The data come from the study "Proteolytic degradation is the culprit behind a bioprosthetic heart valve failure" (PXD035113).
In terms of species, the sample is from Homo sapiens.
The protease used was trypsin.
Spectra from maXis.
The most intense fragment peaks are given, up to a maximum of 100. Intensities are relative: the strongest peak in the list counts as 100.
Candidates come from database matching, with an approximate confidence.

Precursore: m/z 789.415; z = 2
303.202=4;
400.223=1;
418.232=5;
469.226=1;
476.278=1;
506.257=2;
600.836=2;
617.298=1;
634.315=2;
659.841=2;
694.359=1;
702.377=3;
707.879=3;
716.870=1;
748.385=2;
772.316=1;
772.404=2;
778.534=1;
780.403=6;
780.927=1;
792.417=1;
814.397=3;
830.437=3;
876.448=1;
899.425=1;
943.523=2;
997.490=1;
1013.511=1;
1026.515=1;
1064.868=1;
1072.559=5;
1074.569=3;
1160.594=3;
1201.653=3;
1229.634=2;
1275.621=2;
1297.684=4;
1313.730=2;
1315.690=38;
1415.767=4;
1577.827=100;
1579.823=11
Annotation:
| m/z | ion |
|---|---|
| 876.448 | y8 |
| 1072.559 | b10 |
| 617.298 | y6-NH3 |
| 780.403 | prec-H2O^2 |
Interpretation: TERAMLIEAGSPFR (0.15); else INFVGGNKLQ[Deamidated]STGNK (0.15)
Observed mass: 1576.815 Da